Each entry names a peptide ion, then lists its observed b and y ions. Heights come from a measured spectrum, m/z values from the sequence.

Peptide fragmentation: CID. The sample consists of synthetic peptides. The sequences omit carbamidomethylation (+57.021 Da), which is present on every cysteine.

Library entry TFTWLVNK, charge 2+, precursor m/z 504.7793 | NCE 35
147.113	1	y1
249.123	29	b2
261.156	5	y2
350.171	6	b3
360.224	6	y3
380.721	4	y6^2+
454.255	1	y7^2+
473.308	8	y4
536.250	1	b4
649.334	4	b5
659.388	15	y5
748.403	7	b6
760.435	100	y6
862.446	2	b7
907.504	1	y7

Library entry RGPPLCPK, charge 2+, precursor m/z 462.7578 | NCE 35
147.113	4	y1
204.621	2	b4^2+
214.130	2	b2
244.166	41	y2
259.144	1	y4^2+
261.163	2	b5^2+
311.183	1	b3
341.179	2	b6^2+
356.197	5	y6^2+
389.705	2	b7^2+
404.196	10	y3
408.235	3	b4
517.280	1	y4
521.319	25	b5
614.333	1	y5
681.350	100	b6
711.386	4	y6
768.407	9	y7
778.403	1	b7

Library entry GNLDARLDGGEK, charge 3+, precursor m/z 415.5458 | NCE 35
138.581	1	y2^2+
147.113	2	y1
172.072	13	b2
195.603	1	y4^2+
253.116	1	y5^2+
276.155	1	y2
285.156	9	b3
309.658	1	y6^2+
314.164	2	b6^2+
333.177	1	y3
370.706	2	b7^2+
387.709	8	y7^2+
390.198	14	y4
400.183	7	b4
423.227	70	y8^2+
428.220	1	b8^2+
471.220	2	b5
480.741	74	y9^2+
505.225	7	y5
537.283	100	y10^2+
549.762	4	b11^2+
594.304	1	y11^2+
618.309	3	y6
627.321	1	b6
740.405	1	b7
845.448	1	y8
969.475	1	b10

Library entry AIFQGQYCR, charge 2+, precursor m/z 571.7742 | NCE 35
175.119	1	y1
185.128	3	b2
313.639	1	y4^2+
332.197	5	b3
335.150	7	y2
342.150	1	y5^2+
406.179	3	y6^2+
460.255	6	b4
479.714	100	y7^2+
498.213	13	y3
517.277	3	b5
536.256	2	y8^2+
626.271	6	y4
645.336	5	b6
683.293	45	y5
808.399	4	b7
811.352	19	y6
958.420	20	y7
968.429	4	b8
1071.504	1	y8

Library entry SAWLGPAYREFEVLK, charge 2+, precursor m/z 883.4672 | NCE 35
260.197	6	y2
345.156	25	b3
359.265	19	y3
458.240	11	b4
488.308	5	y4
501.761	1	b9^2+
515.261	9	b5
542.295	3	y8^2+
566.283	3	b10^2+
612.314	1	b6
626.340	20	y10^2+
635.376	13	y5
639.817	2	b11^2+
654.851	45	y11^2+
683.351	4	b7
704.338	27	b12^2+
711.393	46	y12^2+
753.872	25	b13^2+
764.419	9	y6
804.433	72	y13^2+
810.414	9	b14^2+
846.414	7	b8
920.520	13	y7
1002.516	13	b9
1083.583	8	y8
1131.558	22	b10
1154.620	5	y9
1251.673	59	y10
1278.627	15	b11
1308.695	100	y11
1407.669	63	b12
1421.779	16	y12
1506.738	84	b13
1607.858	2	y13
1619.822	58	b14

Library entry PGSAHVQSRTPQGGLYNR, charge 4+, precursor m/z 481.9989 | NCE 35
145.085	1	y2^2+
155.081	2	b2
175.119	4	y1
225.608	21	b5^2+
242.114	3	b3
275.143	12	b6^2+
283.158	5	y4^2+
289.162	5	y2
307.495	3	b9^3+
311.669	2	y5^2+
313.151	5	b4
339.172	9	b7^2+
340.180	2	y6^2+
341.177	4	b10^3+
373.528	3	b11^3+
382.688	3	b8^2+
404.209	4	y7^2+
416.214	28	b12^3+
435.222	13	b13^3+
450.210	68	b5
452.225	36	y3
454.229	25	b14^3+
459.573	6	y12^3+
460.738	10	b9^2+
492.595	11	y13^3+
511.262	3	b10^2+
538.282	14	y14^3+
546.278	2	b16^3+
549.278	7	b6
559.789	2	b11^2+
561.961	8	y15^3+
565.309	9	y4
581.310	8	y10^2+
584.292	4	b17^3+
590.971	38	y16^3+
622.331	8	y5
623.818	8	b12^2+
624.826	100	y11^2+
652.329	3	b13^2+
677.337	1	b7
679.352	31	y6
680.839	65	b14^2+
688.855	60	y12^2+
737.381	9	b15^2+
738.389	34	y13^2+
764.369	1	b8
806.919	2	y14^2+
807.411	2	y7
818.913	1	b16^2+
842.437	1	y15^2+
885.953	1	y16^2+
904.464	3	y8
914.464	1	y17^2+
1005.511	1	y9
1021.517	1	b10

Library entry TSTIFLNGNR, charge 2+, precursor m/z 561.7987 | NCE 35
175.119	2	y1
189.087	3	b2
287.159	1	y5^2+
289.162	3	y2
290.135	4	b3
346.183	16	y3
360.693	2	y6^2+
403.219	15	b4
417.235	2	y7^2+
460.226	36	y4
467.759	18	y8^2+
511.275	1	y9^2+
550.287	12	b5
573.310	41	y5
663.371	11	b6
720.379	100	y6
777.414	5	b7
833.463	22	y7
834.436	8	b8
934.510	15	y8
948.479	1	b9
1021.543	1	y9

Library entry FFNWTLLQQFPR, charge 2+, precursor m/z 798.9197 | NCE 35
272.172	30	y2
295.144	5	b2
409.187	16	b3
419.240	55	y3
451.266	2	y7^2+
547.299	57	y4
595.266	20	b4
651.851	18	y10^2+
675.357	100	y5
696.314	19	b5
725.385	8	y11^2+
788.441	76	y6
809.398	14	b6
901.525	57	y7
922.482	35	b7
1002.573	77	y8
1050.541	27	b8
1178.599	40	b9
1188.652	25	y9
1302.695	12	y10
1325.668	60	b10
1422.720	4	b11
1449.764	1	y11

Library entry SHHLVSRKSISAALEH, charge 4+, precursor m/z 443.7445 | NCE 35
143.063	1	y2^2+
156.077	9	y1
159.085	1	b4^3+
192.108	1	b5^3+
199.605	1	y3^2+
221.119	1	b6^3+
225.098	20	b2
235.124	2	y4^2+
238.124	1	b4^2+
270.642	2	y5^2+
285.119	3	y2
287.658	3	b5^2+
314.158	3	y6^2+
315.851	1	b8^3+
319.178	1	y9^3+
331.174	1	b6^2+
344.861	2	b9^3+
362.157	5	b3
370.701	2	y7^2+
371.212	1	y10^3+
382.556	12	b10^3+
398.203	12	y3
400.223	3	y11^3+
409.225	2	b7^2+
411.567	9	b11^3+
414.217	6	y8^2+
433.246	3	y12^3+
435.246	39	b12^3+
458.925	4	b13^3+
469.241	19	y4
470.940	10	y13^3+
473.272	2	b8^2+
475.241	4	b4
478.264	1	y9^2+
496.620	4	b14^3+
516.627	100	y14^3+
516.789	100	b9^2+
539.634	5	b15^3+
540.278	15	y5
556.315	1	y10^2+
562.313	3	y15^3+
573.331	10	b10^2+
574.310	3	b5
599.831	5	y11^2+
616.847	3	b11^2+
627.310	7	y6
649.365	7	y12^2+
652.365	2	b12^2+
661.342	1	b6
687.884	8	b13^2+
705.907	3	y13^2+
740.394	1	y7
744.426	6	b14^2+
774.436	1	y14^2+
817.443	1	b7
827.426	1	y8
945.538	1	b8
955.521	1	y9
1032.570	1	b9
1145.654	1	b10

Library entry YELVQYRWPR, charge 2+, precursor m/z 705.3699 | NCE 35
272.172	6	y2
293.113	21	b2
389.211	1	y5^2+
406.197	10	b3
453.241	2	y6^2+
458.251	12	y3
502.775	4	y7^2+
505.266	3	b4
559.317	100	y8^2+
569.788	1	b8^2+
614.352	3	y4
618.314	2	b9^2+
623.838	3	y9^2+
633.324	2	b5
777.415	5	y5
796.388	1	b6
905.474	4	y6
952.489	13	b7
1004.542	2	y7
1117.626	1	y8
1138.568	7	b8
1235.621	3	b9
1246.669	1	y9